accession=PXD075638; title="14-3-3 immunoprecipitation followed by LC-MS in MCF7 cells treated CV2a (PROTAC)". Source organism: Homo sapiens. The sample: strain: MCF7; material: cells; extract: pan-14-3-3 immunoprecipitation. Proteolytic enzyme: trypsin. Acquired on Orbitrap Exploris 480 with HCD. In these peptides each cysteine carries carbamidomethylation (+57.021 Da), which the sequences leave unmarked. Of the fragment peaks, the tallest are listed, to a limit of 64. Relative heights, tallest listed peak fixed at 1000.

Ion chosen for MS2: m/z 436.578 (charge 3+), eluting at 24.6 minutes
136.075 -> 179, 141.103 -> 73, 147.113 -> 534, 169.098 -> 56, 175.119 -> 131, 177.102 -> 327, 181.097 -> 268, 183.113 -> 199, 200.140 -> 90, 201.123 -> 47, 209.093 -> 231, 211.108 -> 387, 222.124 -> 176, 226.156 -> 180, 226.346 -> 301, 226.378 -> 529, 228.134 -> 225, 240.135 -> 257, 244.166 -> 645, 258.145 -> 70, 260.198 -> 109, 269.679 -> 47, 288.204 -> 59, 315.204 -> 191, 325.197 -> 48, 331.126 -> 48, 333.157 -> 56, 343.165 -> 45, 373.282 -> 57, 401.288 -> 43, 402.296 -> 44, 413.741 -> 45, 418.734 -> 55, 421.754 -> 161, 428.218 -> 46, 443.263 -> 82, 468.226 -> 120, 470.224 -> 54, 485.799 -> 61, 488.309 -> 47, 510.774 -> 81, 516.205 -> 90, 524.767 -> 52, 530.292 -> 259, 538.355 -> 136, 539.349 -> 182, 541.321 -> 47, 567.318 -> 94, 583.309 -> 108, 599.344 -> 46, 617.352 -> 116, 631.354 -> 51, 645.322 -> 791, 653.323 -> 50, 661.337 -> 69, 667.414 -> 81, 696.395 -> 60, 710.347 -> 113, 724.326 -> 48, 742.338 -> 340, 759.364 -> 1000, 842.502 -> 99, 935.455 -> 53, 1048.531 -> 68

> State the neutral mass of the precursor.
Neutral mass = 3 × (m/z − 1.00728) = 1306.712 Da.

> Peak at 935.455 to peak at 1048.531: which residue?
A difference of 113.076 is observed; it matches leucine or isoleucine (L/I), residue mass 113.084.

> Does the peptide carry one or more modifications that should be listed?
Yep: cyclisation to pyroglutamate on the N-terminus.

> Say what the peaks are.
y1 (147.113); y2 (260.198); y3 (373.282); y4 (488.309); y5 (617.352); y7 (842.502); y7²⁺ (421.754); y8²⁺ (485.799); b2 (209.093); b8 (935.455); b8²⁺ (468.226); b9 (1048.531); b9²⁺ (524.767); y5-H2O (599.344); y9-H2O²⁺ (541.321); a2 (181.097)

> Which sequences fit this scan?
(pyro)-QPEKPKEDLLK
Probability correct: 0.99
Probably co-isolated: LNDSQAPK (2+), giving b2 (228.134); y2 (244.166); y3 (315.204); b3 (343.165); y4 (443.263); y5 (530.292); y6 (645.322); y7 (759.364)